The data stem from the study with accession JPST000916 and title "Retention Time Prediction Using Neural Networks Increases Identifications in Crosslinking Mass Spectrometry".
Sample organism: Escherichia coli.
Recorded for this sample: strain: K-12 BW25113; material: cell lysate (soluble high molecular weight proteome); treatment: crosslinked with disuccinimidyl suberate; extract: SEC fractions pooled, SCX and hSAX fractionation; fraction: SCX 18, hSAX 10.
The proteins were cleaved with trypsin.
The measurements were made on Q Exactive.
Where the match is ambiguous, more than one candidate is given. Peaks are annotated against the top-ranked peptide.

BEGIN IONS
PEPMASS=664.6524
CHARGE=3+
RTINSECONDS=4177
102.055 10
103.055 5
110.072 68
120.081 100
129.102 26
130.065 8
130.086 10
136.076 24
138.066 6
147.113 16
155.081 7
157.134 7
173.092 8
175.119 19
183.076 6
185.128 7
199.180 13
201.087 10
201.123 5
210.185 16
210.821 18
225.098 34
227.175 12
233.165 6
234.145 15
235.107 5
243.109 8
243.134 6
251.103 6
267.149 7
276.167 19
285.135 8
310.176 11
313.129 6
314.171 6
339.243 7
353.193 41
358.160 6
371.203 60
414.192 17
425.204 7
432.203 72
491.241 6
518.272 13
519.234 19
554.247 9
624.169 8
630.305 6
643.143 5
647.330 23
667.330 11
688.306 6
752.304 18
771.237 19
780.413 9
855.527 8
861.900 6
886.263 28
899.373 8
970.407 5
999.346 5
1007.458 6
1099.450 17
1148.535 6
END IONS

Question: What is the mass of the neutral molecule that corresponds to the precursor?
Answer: M = (m/z − 1.00728) × 3 = 1990.935 Da.

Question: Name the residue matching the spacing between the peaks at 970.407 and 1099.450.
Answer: The gap equals 129.043 and corresponds to glutamate (E), which has a residue mass of 129.043.

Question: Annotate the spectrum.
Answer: y1 147.113, y2 310.176, y3 425.204, y4 554.247, y5 667.330, y6 780.413, b6 752.304, b7 899.373, b8 970.407, b9 1099.450, y1-H2O 129.102, y1-NH3 130.086, b6-CH4SO 688.306, b10-CH4SO 1148.535, AEL internal 314.171, LED internal 358.160, imm E 102.055, imm F 120.081, imm Y 136.076

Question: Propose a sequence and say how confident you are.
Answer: RGFEM(+15.99)DFAELLLEDYK
Assignment confidence: almost certain